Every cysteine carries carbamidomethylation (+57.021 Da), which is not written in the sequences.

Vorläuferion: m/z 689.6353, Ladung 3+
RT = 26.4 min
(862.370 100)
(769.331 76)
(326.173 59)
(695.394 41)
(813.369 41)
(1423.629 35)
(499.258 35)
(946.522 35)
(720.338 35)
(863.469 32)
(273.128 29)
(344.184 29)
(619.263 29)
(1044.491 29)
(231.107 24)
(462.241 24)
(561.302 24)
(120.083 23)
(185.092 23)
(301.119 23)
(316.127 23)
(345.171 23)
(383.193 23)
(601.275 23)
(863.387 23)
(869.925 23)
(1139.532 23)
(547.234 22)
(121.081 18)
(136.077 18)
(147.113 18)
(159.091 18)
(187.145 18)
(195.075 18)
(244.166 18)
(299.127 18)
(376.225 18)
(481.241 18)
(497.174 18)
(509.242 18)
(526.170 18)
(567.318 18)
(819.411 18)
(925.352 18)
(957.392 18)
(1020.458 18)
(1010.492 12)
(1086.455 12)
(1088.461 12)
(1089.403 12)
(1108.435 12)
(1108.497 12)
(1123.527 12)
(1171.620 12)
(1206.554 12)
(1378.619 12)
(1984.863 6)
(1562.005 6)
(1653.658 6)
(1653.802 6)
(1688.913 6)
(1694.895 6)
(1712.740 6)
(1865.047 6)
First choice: ETLGENWEM(+15.99)VS(+79.97)PVHQSK (99%)
Formula: C85H132N23O33PS
Monoisotopic mass: 2065.8816 Da
Mass error: +1.2 ppm
Bond coverage: 9 of 16
Stretches of unproven order: E1-L3, G4-E5, M9-V10, P12-V13, H14-S16
Matched peaks:
(862.370 100) y7
(769.331 76) y12²⁺
(326.173 59) b3-H2O
(695.394 41) y6
(813.369 41) y14-H3PO4²⁺
(1423.629 35) y11
(499.258 35) y4
(946.522 35) ?
(720.338 35) y12-H3PO4²⁺
(863.469 32) y8-H3PO4
(273.128 29) ?
(344.184 29) b3
(619.263 29) y10²⁺
(1044.491 29) y9-CH4SO
(231.107 24) ?
(462.241 24) ?
(561.302 24) ?
(120.083 23) ?
(185.092 23) ?
(301.119 23) ?
(316.127 23) ?
(345.171 23) y3-NH3
(383.193 23) b4-H2O
(601.275 23) ?
(863.387 23) ?
(869.925 23) y15-H3PO4²⁺
(1139.532 23) y10-H3PO4
(547.234 22) ?
(121.081 18) ?
(136.077 18) ?
(147.113 18) y1
(159.091 18) imm(W)
(187.145 18) ?
(195.075 18) ?
(244.166 18) ?
(299.127 18) ?
(376.225 18) ?
(481.241 18) ?
(497.174 18) ?
(509.242 18) ?
(526.170 18) ?
(567.318 18) ?
(819.411 18) ?
(925.352 18) ?
(957.392 18) ?
(1020.458 18) ?
(1010.492 12) y9-H3PO4
(1086.455 12) ?
(1088.461 12) ?
(1089.403 12) b9-NH3
(1108.435 12) ?
(1108.497 12) y9
(1123.527 12) ?
(1171.620 12) ?
(1206.554 12) ?
(1378.619 12) ?
(1984.863 6) ?
(1562.005 6) ?
(1653.658 6) ?
(1653.802 6) ?
(1688.913 6) ?
(1694.895 6) ?
(1712.740 6) ?
(1865.047 6) ?

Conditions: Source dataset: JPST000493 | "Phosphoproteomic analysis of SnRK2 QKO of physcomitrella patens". Experimental condition: organism: Physcomitrella patens. Protease: trypsin. Recorded on TripleTOF 5600.